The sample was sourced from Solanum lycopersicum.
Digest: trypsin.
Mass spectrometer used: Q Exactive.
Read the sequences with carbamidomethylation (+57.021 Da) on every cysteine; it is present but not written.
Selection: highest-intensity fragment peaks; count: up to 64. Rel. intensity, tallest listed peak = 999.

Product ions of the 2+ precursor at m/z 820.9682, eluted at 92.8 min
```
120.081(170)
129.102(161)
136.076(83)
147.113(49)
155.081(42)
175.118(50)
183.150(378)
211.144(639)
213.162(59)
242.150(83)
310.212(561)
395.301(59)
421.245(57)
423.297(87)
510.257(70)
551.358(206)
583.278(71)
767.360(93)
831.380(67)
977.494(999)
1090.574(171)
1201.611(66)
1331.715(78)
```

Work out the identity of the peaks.
147.113 = y1 +K; 510.257 = y4 +DTF; 767.360 = y7 +GAE; 977.494 = y9 +PI; 1090.574 = y10 +I; 1331.715 = y12 +IQ; 211.144 = b2 +PL; 310.212 = b3 +V; 423.297 = b4 +I; 551.358 = b5 +Q; 129.102 = y1-H2O; 1201.611 = y11-NH3; 183.150 = a2; 395.301 = a4; 213.162 = int LV; 242.150 = int IQ; 120.081 = imm(F)

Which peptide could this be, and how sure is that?
PLVIQIPIGAEDTFK [0.99]

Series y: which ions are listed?
y1, y4, y7, y9, y10 and y12.